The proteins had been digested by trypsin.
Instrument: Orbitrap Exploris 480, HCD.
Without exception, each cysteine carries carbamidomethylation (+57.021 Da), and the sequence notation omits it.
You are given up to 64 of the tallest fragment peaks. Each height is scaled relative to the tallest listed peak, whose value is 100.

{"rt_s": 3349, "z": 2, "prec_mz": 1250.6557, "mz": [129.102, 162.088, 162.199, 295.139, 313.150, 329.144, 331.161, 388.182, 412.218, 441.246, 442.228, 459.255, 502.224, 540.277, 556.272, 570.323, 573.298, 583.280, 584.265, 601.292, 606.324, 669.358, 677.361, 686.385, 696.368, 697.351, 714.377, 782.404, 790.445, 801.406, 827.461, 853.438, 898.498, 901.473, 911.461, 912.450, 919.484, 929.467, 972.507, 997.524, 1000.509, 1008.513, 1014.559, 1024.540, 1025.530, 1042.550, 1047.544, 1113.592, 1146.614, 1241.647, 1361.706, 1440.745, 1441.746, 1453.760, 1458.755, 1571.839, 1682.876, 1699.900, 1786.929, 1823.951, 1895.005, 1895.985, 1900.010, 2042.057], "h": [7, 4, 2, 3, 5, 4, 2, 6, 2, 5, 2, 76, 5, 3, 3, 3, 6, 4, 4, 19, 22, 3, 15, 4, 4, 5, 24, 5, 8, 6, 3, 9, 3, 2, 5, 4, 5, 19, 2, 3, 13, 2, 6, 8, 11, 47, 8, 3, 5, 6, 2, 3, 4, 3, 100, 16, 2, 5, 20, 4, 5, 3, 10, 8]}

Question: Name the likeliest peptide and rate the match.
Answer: GSKDNVISQIPSQVQELAFPGSAK, probability 0.99

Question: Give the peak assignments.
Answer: 129.102 = y1-H2O | 295.139 = int PSQ-H2O | 313.150 = int PSQ | 329.144 = int DNV | 331.161 = int SKD | 388.182 = b4 | 412.218 = int PSQV | 441.246 = y5-H2O | 442.228 = y5-NH3 | 459.255 = y5 | 502.224 = b5 | 540.277 = int PSQVQ | 573.298 = a6 | 583.280 = b6-H2O | 584.265 = b6-NH3 | 601.292 = b6 | 606.324 = y6 | 677.361 = y7 | 686.385 = a7 | 696.368 = b7-H2O | 697.351 = b7-NH3 | 714.377 = b7 | 782.404 = b15-H2O++ | 790.445 = y8 | 801.406 = b8 | 901.473 = y9-H2O | 911.461 = b9-H2O | 919.484 = y9 | 929.467 = b9 | 1014.559 = a10 | 1024.540 = b10-H2O | 1025.530 = b10-NH3 | 1042.550 = b10 | 1047.544 = y10 | 1146.614 = y11 | 1241.647 = precursor-H2O++ | 1361.706 = y13 | 1440.745 = y14-H2O | 1441.746 = y14-H2O iso1 | 1453.760 = b14 | 1458.755 = y14 | 1571.839 = y15 | 1682.876 = y16-NH3 | 1699.900 = y16 | 1786.929 = y17 | 1823.951 = b17 | 1900.010 = y18 | 2042.057 = b19

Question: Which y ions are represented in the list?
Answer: y5, y6, y7, y8, y9, y10, y11, y13, y14, y15, y16, y17 and y18.